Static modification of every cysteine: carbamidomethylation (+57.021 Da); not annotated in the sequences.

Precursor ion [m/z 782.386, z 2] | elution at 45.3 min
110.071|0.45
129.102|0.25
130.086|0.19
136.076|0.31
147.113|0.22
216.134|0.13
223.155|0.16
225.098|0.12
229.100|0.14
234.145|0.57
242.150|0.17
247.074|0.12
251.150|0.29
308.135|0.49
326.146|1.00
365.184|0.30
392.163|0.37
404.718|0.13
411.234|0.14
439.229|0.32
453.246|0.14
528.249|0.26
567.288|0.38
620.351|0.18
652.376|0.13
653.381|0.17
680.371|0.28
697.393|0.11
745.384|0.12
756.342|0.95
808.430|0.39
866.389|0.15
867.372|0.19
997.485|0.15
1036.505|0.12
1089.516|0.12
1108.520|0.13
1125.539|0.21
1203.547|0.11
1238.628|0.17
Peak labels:
* 147.113 = y1 +K
* 234.145 = y2 +S
* 365.184 = y3 +M
* 528.249 = y4 +Y
* 756.342 = y6 +PM
* 997.485 = y8 +LQ
* 1125.539 = y9 +Q
* 1238.628 = y10 +L
* 326.146 = b3 +TSH
* 439.229 = b4 +L
* 567.288 = b5 +Q
* 680.371 = b6 +L
* 808.430 = b7 +Q
* 404.718 = b7++
* 453.246 = b8++ +P
* 129.102 = y1-H2O
* 130.086 = y1-NH3
* 216.134 = y2-H2O
* 866.389 = y7-H2O
* 867.372 = y7-NH3
* 1108.520 = y9-NH3
* 308.135 = b3-H2O
* 411.234 = a4
* 652.376 = a6
* 223.155 = internal HL-CO
* 225.098 = internal SH
* 229.100 = internal PM
* 242.150 = internal LQ
* 251.150 = internal HL
* 392.163 = internal PMY
* 110.071 = Imm-H
* 136.076 = Imm-Y
Proposed peptide: TSHLQLQPMYMSK
Chance of being right: 0.99
Mods: none; Chemical formula: C68H110N18O20S2; Theoretical neutral mass: 1562.7585 Da; Explained intensity: 90%; Source protein: Sodium/potassium-transporting ATPase subunit beta-1-interacting protein 2 (NKAIN2, Q5VXU1); Protein positions: 196-208; Protein's organism: Homo sapiens; Residues whose order the peaks leave open: T1-H3

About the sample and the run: The biological material was derived from Homo sapiens. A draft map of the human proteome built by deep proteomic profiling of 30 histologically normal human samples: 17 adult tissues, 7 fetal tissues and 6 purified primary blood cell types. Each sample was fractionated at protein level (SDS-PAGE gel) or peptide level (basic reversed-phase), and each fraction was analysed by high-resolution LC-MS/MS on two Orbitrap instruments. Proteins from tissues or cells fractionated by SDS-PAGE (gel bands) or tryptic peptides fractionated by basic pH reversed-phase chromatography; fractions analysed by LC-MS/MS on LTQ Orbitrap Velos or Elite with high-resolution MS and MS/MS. Conditions of this sample: clinical group: histologically normal; time: adult; material: spinal cord; extract: basic reversed-phase peptide fractionation; method: basic reversed-phase fractionation, LTQ Orbitrap Elite; fraction: 16. Protein cleavage by trypsin. Fragmentation mode: HCD.